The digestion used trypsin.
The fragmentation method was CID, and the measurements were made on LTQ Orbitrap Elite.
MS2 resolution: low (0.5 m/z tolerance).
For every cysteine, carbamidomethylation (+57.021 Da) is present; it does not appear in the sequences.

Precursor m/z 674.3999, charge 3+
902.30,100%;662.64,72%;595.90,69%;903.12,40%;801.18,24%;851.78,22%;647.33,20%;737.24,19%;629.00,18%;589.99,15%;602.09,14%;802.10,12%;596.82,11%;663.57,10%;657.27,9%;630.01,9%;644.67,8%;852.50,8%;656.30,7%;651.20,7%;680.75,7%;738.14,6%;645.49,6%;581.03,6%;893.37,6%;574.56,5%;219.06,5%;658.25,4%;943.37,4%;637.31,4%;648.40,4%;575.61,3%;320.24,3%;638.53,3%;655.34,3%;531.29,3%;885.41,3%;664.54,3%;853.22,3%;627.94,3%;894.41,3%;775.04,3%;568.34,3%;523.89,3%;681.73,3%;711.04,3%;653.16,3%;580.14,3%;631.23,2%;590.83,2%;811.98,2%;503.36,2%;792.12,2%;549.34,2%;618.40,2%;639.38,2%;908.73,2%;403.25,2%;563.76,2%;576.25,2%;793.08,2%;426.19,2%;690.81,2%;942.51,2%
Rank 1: AFTTQLTVLLM[Oxidation]LVAKLSR
Reliability: firm
Modifications: oxidation on M11; Theoretical neutral mass: 2020.1755 Da; Error: +1.2 ppm; Matched intensity: 55%; Backbone bonds with an ion: 7 of 17; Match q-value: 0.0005; Measured neutral mass: 2020.178 Da
Labelled peaks: 503.36 [y4], 523.89 [y9++], 737.24 [y13++], 801.18 [y14++], 851.78 [y15++], 902.30 [y16++], 602.09 [y16+++], 219.06 [b2], 320.24 [b3], 549.34 [b5], 662.64 [b6], 595.90 [y16-H2O+++], 531.29 [b5-H2O], 663.57 [b6 iso1]